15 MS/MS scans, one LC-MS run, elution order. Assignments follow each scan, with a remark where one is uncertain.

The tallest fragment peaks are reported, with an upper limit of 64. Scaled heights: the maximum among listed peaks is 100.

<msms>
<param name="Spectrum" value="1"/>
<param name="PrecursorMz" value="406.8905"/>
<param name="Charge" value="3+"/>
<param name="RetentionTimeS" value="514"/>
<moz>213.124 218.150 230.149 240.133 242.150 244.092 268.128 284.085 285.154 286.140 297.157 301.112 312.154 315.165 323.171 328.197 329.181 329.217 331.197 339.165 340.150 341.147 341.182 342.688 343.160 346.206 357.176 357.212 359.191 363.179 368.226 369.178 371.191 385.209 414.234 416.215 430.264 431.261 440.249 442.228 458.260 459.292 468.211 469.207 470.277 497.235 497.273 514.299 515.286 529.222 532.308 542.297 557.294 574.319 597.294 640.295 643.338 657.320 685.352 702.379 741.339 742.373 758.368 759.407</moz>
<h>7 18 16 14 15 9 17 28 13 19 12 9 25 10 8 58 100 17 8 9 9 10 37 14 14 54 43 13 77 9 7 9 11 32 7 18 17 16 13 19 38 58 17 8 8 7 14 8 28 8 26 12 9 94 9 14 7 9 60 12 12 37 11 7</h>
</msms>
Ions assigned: 218.15 [y2], 346.21 [y3], 459.29 [y4], 574.32 [y5], 702.38 [y6], 759.41 [y7], 230.15 [b2], 359.19 [b3], 458.26 [b4], 515.29 [b5], 643.34 [b6], 758.37 [b7], 328.20 [y3-H2O], 329.18 [y3-NH3], 557.29 [y5-NH3], 685.35 [y6-NH3], 342.69 [y6-H2O++], 742.37 [y7-NH3], 213.12 [b2-NH3], 341.18 [b3-H2O], 440.25 [b4-H2O], 497.27 [b5-H2O], 741.34 [b7-NH3], 331.20 [a3], 430.26 [a4], 242.15 [int IQ], 244.09 [int QD], 268.13 [int EVG-H2O], 285.15 [int VGQ], 286.14 [int EVG], 301.11 [int GQD], 357.18 [int QDI], 357.21 [int KEV], 414.23 [int KEVG]
Candidate peptides:
1) TKEVGQDIQAK at M+2, probability 99%
Elemental formula: C51H89N15O19 | Organism: Cicer arietinum

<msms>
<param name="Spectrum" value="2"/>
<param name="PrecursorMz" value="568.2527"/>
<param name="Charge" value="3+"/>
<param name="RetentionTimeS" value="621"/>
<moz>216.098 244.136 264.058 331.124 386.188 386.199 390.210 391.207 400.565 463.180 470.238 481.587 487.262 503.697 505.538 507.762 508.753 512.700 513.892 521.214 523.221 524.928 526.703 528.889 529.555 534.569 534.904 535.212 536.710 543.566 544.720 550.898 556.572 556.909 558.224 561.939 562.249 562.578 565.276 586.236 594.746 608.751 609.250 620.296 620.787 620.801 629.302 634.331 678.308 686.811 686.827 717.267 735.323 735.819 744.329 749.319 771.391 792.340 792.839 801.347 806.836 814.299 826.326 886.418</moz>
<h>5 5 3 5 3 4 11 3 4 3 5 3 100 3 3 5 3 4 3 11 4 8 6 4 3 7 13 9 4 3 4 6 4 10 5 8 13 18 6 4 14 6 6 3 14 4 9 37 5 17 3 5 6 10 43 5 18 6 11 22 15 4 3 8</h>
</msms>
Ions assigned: 390.21 [y3], 487.26 [y4], 244.14 [y4++], 634.33 [y5], 771.39 [y6], 386.20 [y6++], 886.42 [y7], 507.76 [y8++], 565.28 [y9++], 629.30 [y10++], 686.81 [y11++], 744.33 [y12++], 801.35 [y13++], 534.57 [y13+++], 216.10 [b2], 331.12 [b3], 535.21 [b9++], 608.75 [b10++], 470.24 [y4-NH3], 620.30 [y10-H2O++], 620.79 [y10-NH3++], 678.31 [y11-NH3++], 735.32 [y12-H2O++], 735.82 [y12-NH3++], 792.34 [y13-H2O++], 792.84 [y13-NH3++], 526.70 [b9-NH3++], 562.25 [precursor-H2O+++], 562.58 [precursor-NH3+++], 534.90 [y13+++ 13C], 609.25 [b10++ 13C], 620.80 [y10-H2O++ 13C]
Candidate peptides:
1) TNDDQDKDHFPTNR, probability 99%
Elemental formula: C69H103N23O28 | Organism: Cicer arietinum | Termini: one end was not made by the enzyme

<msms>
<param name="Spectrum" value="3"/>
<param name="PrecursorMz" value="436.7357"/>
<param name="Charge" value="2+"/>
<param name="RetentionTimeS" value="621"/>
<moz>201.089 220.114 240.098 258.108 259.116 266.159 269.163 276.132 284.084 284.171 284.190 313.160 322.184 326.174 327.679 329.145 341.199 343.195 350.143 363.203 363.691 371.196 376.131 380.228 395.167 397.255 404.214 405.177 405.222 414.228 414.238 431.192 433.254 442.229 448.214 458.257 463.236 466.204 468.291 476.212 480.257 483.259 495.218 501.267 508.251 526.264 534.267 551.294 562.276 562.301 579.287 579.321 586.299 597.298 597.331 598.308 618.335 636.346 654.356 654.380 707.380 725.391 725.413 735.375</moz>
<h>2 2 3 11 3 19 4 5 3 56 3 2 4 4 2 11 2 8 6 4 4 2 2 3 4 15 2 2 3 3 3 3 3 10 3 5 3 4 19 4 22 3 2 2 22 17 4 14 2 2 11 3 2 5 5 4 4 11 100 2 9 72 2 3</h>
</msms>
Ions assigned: 284.17 [y2], 397.26 [y3], 468.29 [y4], 597.33 [y5], 654.36 [y6], 327.68 [y6++], 725.39 [y7], 363.20 [y7++], 276.13 [b3], 405.18 [b4], 476.21 [b5], 266.16 [y2-H2O], 380.23 [y3-NH3], 579.32 [y5-H2O], 636.35 [y6-H2O], 707.38 [y7-H2O], 448.21 [a5], 240.10 [int AGE-H2O], 258.11 [int AGE], 322.18 [int AIH], 329.15 [int AGEA]
Candidate peptides:
1) FAGEAIHK, probability 50%
2) FAGEALHK, probability 50%
Leucine and isoleucine cannot be told apart here.

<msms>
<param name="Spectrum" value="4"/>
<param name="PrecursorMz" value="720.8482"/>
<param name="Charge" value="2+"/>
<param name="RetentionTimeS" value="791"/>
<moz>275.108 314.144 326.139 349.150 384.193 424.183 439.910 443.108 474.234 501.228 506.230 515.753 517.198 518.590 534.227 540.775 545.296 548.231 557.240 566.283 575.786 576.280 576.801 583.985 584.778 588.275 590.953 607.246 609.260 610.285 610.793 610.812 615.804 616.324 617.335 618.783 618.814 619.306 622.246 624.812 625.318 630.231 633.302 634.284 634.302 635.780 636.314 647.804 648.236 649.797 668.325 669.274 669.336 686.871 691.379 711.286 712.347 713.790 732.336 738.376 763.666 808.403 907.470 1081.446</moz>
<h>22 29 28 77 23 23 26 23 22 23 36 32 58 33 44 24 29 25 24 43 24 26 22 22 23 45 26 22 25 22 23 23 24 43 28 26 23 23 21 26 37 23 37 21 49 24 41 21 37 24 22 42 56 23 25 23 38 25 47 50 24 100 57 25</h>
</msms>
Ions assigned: 636.31 [y6], 808.40 [y8], 907.47 [y9], 314.14 [b3], 534.23 [b5], 633.30 [b6], 624.81 [b12++], 668.33 [b13++], 619.31 [y12-H2O++], 517.20 [b5-NH3], 515.75 [b10-H2O++], 615.80 [b12-H2O++], 506.23 [a5], 349.15 [int QGY], 625.32 [b12++ 13C]
Candidate peptides:
1) GQQGYVATKDTVSS, probability 90%
Elemental formula: C60H97N17O24 | Organism: Cicer arietinum | Termini: one end was not made by the enzyme

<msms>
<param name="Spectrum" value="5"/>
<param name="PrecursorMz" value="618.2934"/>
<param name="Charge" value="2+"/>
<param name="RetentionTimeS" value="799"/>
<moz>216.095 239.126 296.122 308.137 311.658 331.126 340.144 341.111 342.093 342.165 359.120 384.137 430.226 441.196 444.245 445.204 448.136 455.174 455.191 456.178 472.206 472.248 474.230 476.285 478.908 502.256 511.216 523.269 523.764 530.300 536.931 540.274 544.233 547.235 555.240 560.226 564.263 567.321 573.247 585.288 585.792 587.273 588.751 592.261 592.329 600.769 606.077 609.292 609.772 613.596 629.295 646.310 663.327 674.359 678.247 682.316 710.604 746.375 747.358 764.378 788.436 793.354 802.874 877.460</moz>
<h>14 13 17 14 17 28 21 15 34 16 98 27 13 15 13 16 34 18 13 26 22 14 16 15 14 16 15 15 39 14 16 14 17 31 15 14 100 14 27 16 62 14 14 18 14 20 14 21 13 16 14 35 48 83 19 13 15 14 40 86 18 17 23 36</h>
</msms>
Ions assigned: 564.26 [y5], 663.33 [y6], 764.38 [y7], 877.46 [y8], 359.12 [b3], 472.21 [b4], 573.25 [b5], 216.10 [y2-H2O], 547.24 [y5-NH3], 646.31 [y6-NH3], 746.38 [y7-H2O], 747.36 [y7-NH3], 430.23 [y8-H2O++], 341.11 [b3-H2O], 342.09 [b3-NH3], 455.17 [b4-NH3], 555.24 [b5-H2O], 331.13 [a3], 609.29 [precursor-H2O++], 609.77 [precursor-NH3++], 444.25 [int TVKD], 445.20 [int KDSN]
Candidate peptides:
1) NDELTVKDSNT, probability 90%
Elemental formula: C49H82N14O23 | Termini: one end was not made by the enzyme

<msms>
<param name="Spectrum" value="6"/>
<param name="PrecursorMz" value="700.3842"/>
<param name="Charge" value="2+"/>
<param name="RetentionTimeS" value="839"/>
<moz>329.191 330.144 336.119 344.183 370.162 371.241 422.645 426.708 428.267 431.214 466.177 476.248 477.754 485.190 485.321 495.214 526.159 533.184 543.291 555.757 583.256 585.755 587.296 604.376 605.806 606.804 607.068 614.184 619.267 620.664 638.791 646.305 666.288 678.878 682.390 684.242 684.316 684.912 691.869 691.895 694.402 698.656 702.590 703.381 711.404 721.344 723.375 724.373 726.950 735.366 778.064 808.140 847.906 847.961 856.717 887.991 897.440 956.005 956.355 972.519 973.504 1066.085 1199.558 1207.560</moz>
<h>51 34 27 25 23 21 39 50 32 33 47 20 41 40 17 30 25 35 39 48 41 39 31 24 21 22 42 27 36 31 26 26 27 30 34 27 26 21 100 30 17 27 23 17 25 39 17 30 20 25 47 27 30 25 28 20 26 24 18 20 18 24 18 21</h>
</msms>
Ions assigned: no ion series assigned
Candidate peptides: unassigned

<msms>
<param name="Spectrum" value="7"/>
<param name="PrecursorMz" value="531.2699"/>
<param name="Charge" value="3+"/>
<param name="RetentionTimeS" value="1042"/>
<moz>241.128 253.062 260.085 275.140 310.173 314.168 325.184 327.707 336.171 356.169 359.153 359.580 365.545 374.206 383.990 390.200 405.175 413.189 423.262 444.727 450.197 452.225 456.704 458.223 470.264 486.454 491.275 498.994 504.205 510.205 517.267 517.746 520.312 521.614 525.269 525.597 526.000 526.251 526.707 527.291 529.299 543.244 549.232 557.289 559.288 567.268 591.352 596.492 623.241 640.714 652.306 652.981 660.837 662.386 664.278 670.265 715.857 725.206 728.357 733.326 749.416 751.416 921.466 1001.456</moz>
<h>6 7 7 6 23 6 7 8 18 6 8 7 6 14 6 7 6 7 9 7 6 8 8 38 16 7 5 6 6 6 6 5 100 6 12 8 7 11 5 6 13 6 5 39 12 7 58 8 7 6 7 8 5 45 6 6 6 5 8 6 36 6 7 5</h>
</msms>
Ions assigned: 310.17 [y2], 423.26 [y3], 520.31 [y4], 591.35 [y5], 662.39 [y6], 749.42 [y7], 921.47 [y9], 458.22 [b4], 557.29 [b5], 336.17 [b6++], 728.36 [b7], 1001.46 [b10], 452.23 [y9-H2O++], 559.29 [y11-NH3++], 325.18 [b3-H2O], 356.17 [b7-NH3++], 413.19 [b8-H2O++], 456.70 [b9-H2O++], 529.30 [a5], 525.27 [precursor-H2O+++], 525.60 [precursor-NH3+++], 260.09 [int GDS], 374.21 [int PIY]
Candidate peptides:
1) DKVDVNGDSAAPIYK, probability 99%
Elemental formula: C69H110N18O25 | Termini: one end was not made by the enzyme

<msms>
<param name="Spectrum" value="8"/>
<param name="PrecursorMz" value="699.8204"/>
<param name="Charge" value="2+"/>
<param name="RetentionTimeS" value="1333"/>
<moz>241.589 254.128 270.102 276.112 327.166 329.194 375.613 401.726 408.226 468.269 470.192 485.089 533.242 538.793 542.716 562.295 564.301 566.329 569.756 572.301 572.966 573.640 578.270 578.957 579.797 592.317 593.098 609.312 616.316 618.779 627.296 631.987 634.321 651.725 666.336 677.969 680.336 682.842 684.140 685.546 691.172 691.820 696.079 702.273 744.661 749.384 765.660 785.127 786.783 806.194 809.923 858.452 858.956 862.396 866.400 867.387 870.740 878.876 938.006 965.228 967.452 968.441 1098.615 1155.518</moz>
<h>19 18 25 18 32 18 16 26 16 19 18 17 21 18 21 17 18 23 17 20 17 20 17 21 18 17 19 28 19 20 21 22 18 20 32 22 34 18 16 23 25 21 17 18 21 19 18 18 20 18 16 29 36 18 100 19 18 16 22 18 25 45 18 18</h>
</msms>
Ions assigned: 609.31 [y5], 680.34 [y6], 866.40 [y8], 967.45 [y9], 1155.52 [y11], 578.27 [y11++], 533.24 [b6], 569.76 [y11-NH3++], 618.78 [y12-H2O++]
Candidate peptides:
1) SGVGMTGEAGRTFE, probability 85%
Elemental formula: C57H91N17O22S | Organism: Cicer arietinum | Termini: one end was not made by the enzyme

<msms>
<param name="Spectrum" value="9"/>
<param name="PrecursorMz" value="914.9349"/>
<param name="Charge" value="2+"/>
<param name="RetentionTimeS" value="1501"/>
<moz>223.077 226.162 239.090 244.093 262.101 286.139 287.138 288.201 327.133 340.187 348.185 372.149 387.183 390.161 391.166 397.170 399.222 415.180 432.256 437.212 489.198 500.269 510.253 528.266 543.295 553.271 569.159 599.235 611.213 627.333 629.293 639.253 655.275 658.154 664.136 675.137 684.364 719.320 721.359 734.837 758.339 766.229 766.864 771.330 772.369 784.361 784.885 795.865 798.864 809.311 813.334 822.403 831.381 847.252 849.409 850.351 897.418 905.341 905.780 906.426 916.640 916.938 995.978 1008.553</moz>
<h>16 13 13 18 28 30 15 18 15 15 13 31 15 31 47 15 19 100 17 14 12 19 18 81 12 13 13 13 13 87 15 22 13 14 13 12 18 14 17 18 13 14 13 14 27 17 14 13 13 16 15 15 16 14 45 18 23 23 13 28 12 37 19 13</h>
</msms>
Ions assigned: 262.10 [y2], 390.16 [y3], 772.37 [y13++], 286.14 [b3], 415.18 [b4], 528.27 [b5], 627.33 [b6], 244.09 [y2-H2O], 372.15 [y3-H2O], 397.17 [b4-H2O], 510.25 [b5-H2O], 500.27 [a5], 906.43 [precursor-NH3++], 399.22 [int ELVG]
Candidate peptides:
1) GEVELVGLRNENEQEN, probability 70%

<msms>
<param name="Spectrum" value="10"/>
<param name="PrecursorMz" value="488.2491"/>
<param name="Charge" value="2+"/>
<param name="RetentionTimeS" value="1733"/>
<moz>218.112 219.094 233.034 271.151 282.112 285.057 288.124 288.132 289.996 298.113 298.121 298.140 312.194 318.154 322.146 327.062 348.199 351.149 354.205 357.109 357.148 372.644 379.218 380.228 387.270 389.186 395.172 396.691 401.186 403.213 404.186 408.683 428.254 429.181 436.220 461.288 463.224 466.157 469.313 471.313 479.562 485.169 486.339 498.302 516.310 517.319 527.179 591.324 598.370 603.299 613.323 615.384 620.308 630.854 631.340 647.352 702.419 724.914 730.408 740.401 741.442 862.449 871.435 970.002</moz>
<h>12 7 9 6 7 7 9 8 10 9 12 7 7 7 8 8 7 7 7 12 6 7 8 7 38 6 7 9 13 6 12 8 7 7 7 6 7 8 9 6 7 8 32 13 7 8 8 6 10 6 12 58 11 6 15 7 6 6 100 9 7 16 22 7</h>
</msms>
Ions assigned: 387.27 [y3], 486.34 [y4], 615.38 [y5], 730.41 [y6], 469.31 [y4-NH3], 498.30 [int EVLR]
Candidate peptides:
1) NMDEVLRV, probability 99%
Elemental formula: C40H70N12O14S | Termini: one end was not made by the enzyme

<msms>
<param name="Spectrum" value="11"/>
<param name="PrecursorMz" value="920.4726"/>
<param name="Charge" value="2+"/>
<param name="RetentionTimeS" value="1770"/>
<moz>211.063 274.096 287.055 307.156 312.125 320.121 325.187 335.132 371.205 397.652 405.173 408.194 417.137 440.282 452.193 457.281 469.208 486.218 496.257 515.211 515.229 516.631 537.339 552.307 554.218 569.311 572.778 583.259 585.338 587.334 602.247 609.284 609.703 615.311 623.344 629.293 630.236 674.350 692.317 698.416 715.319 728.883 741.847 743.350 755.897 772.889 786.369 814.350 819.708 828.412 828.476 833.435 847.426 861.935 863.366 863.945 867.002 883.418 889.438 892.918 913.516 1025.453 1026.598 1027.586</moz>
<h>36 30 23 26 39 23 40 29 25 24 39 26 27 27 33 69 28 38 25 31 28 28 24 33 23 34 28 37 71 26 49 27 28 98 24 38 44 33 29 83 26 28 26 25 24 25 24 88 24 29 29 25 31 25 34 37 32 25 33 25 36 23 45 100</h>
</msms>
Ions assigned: 457.28 [y4], 585.34 [y5], 698.42 [y6], 913.52 [y8], 1026.60 [y9], 828.41 [y15++], 863.95 [y16++], 486.22 [b5], 814.35 [b8], 786.37 [a8]
Candidate peptides:
1) LAGEDDNVISQIQNPVK, probability 99%
Elemental formula: C78H130N22O29 | Organism: Cicer arietinum | Termini: one end was not made by the enzyme

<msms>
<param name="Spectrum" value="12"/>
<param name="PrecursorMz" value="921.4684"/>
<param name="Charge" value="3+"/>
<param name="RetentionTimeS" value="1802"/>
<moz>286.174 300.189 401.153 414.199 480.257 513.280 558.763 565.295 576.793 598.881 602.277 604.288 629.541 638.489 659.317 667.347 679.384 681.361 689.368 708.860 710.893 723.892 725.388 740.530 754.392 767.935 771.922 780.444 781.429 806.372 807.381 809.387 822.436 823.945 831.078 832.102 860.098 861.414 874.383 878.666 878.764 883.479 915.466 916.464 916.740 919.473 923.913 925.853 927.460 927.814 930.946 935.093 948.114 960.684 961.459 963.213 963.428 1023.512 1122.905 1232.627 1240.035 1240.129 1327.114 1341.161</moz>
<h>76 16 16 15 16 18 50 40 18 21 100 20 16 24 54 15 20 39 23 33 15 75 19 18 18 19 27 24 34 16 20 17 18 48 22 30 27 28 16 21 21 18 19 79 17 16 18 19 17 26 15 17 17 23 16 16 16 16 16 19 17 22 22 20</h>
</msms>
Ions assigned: no ion series assigned
Candidate peptides: no peptide assigned

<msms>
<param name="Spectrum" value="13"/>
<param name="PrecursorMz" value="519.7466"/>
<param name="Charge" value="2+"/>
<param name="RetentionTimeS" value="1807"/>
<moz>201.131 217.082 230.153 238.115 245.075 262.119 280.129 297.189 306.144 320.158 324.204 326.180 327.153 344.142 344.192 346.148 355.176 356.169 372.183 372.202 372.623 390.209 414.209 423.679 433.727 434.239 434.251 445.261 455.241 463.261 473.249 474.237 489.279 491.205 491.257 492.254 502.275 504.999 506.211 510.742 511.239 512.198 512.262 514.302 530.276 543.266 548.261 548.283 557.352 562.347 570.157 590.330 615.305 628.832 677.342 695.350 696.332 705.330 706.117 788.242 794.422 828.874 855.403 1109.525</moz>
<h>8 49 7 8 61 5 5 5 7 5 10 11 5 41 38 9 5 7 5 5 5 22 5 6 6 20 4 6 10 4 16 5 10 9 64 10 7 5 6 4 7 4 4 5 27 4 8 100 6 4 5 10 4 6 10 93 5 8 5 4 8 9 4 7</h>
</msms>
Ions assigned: 306.14 [y2], 434.24 [y3], 491.26 [y4], 548.28 [y5], 695.35 [y6], 794.42 [y7], 245.08 [b2], 344.14 [b3], 491.21 [b4], 473.25 [y4-H2O], 474.24 [y4-NH3], 530.28 [y5-H2O], 677.34 [y6-H2O], 217.08 [a2], 510.74 [precursor-H2O++], 511.24 [precursor-NH3++], 262.12 [int FGG], 344.19 [int GGKT], 390.21 [int FGGK]
Candidate peptides:
1) DEVFGGKTW, probability 99%
Elemental formula: C48H67N11O15 | Organism: Cicer arietinum | Termini: one end was not made by the enzyme

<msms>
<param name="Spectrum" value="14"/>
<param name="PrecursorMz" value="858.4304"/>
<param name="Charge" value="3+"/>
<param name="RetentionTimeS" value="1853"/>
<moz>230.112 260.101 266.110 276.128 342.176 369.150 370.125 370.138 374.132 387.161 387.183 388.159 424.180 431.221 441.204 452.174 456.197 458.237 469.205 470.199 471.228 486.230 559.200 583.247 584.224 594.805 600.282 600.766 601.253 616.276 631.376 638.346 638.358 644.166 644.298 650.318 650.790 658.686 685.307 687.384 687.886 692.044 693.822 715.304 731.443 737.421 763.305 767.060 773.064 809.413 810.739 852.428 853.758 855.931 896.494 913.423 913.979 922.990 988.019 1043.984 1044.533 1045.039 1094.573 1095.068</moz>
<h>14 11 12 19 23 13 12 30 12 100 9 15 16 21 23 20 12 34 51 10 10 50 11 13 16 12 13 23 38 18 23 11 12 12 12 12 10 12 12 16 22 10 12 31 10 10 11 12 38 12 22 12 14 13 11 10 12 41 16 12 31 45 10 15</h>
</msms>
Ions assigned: 631.38 [y6], 687.38 [y14++], 922.99 [y20++], 1044.53 [y22++], 387.16 [b4], 486.23 [b5], 601.25 [b6], 913.98 [y20-H2O++], 369.15 [b4-H2O], 370.14 [b4-NH3], 469.21 [b5-NH3], 583.25 [b6-H2O], 584.22 [b6-NH3], 458.24 [a5], 852.43 [precursor-H2O+++], 342.18 [int NQV], 687.89 [y14++ 13C], 1045.04 [y22++ 13C]
Candidate peptides:
1) SGNQVDQGGGSNVVSGIGETVGKLGEK, probability 60%

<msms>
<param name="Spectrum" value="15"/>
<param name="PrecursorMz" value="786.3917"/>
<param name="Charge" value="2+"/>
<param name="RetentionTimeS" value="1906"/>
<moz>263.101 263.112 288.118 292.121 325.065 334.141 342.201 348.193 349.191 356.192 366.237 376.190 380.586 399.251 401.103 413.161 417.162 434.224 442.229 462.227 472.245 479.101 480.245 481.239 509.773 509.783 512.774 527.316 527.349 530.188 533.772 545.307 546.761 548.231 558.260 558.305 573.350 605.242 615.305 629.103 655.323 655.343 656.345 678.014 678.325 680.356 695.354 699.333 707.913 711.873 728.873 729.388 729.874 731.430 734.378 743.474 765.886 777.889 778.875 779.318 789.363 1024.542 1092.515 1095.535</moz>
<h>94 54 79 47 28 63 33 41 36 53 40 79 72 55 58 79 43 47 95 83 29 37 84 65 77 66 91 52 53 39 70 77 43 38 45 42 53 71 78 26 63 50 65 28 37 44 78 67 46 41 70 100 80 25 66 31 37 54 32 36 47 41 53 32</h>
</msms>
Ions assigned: 480.25 [y4], 680.36 [y6], 1024.54 [y9], 512.77 [y9++], 655.34 [y12++], 728.87 [y13++], 263.10 [b2], 376.19 [b3], 548.23 [b5], 1092.52 [b10], 546.76 [b10++], 462.23 [y4-H2O], 348.19 [a3], 777.89 [precursor-NH3++], 334.14 [int FDA]
Candidate peptides:
1) DFIGDTRSSIFDAK, probability 30%

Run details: Endogenous peptides loaded on EvoTips; EvoSep One 30 samples-per-day method on a C18 Endurance column (15 cm), 44 min gradient; timsTOF Pro positive mode with TIMS and PASEF data-dependent acquisition, m/z 100-1700. Analysis was carried out on timsTOF Pro.